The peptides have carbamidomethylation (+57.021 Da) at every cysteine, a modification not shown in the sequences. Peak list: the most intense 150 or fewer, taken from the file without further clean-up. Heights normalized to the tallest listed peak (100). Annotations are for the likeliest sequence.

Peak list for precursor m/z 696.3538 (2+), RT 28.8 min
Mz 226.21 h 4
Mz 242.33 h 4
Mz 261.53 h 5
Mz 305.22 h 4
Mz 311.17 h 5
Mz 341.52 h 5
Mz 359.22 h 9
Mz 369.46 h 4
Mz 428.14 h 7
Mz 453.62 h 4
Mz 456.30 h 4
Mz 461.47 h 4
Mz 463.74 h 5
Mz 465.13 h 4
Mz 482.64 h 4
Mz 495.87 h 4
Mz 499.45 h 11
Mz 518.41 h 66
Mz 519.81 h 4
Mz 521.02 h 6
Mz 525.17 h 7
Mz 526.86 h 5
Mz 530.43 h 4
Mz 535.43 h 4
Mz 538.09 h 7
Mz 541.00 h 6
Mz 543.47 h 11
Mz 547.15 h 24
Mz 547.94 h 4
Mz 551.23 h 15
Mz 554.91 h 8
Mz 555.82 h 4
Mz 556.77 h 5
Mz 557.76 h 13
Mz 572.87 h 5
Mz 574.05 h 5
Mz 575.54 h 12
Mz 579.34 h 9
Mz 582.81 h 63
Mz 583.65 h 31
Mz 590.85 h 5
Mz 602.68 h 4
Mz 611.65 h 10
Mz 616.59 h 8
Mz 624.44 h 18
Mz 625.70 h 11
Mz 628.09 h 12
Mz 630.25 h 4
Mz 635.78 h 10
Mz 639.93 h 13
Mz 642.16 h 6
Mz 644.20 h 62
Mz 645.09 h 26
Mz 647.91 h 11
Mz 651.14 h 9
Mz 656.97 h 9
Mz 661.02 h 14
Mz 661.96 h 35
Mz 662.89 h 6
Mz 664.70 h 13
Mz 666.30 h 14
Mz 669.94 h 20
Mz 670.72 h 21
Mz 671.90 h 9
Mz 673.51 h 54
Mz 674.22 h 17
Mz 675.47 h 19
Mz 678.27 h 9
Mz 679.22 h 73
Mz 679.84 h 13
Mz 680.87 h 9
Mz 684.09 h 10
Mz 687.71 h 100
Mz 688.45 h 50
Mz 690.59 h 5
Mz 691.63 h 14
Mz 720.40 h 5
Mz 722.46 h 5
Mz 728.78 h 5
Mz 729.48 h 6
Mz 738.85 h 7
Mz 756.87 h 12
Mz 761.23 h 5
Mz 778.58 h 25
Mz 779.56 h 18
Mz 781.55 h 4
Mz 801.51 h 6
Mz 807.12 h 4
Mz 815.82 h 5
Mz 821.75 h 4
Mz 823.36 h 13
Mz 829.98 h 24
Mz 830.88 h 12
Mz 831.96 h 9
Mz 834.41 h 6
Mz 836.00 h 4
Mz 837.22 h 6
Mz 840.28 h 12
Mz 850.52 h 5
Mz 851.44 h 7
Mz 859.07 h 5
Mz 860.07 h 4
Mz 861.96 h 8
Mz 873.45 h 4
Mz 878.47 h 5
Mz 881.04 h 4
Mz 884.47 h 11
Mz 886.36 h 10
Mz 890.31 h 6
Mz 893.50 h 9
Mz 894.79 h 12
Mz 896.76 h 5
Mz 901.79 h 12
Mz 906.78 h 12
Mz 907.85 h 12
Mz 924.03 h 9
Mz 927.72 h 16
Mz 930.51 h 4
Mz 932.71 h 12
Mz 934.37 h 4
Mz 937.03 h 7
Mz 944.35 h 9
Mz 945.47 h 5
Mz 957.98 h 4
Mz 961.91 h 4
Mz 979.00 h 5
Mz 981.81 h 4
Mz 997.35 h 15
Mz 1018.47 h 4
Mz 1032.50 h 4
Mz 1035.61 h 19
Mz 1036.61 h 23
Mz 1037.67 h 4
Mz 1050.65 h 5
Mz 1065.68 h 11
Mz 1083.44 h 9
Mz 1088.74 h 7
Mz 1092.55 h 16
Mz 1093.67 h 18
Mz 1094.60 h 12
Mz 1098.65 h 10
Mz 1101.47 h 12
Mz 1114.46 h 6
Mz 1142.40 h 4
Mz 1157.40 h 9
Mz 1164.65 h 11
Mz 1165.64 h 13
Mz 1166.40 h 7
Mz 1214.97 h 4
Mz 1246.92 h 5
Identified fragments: 575.54 (y5+) | 722.46 (y6+) | 779.56 (y7+) | 1036.61 (y9+) | 1093.67 (y10+) | 1164.65 (y11+) | 582.81 (y11++) | 639.93 (y12++) | 242.33 (y2-H2O+) | 687.71 (prec-H2O++) | 1037.67 (y9+ M+1) | 1094.60 (y10+ M+1)
Peptide call: LNAGPCGFN(+0.98)TVIK (95%)
PTMs: deamidation on N9; Chemical formula: C61H98N16O19S; From protein: Uncharacterized protein (B2M23_18505, A0AAC9QYF8); Position in protein: 6-18; Species: Eubacterium limosum; Residues whose order the peaks leave open: P5-C6, N9-K13

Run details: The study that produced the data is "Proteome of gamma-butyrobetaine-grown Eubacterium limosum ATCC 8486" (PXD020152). Material from Eubacterium limosum was analysed. Sample conditions: strain: ATCC 8486; genome: CP019962.1; material: cells; treatment: gamma-butyrobetaine as growth substrate; dose: 50 mM; medium: defined anaerobic low salt medium. Proteolytic enzyme: trypsin. The instrument used was Orbitrap Fusion. Expect fragment mass errors of up to 0.5 m/z.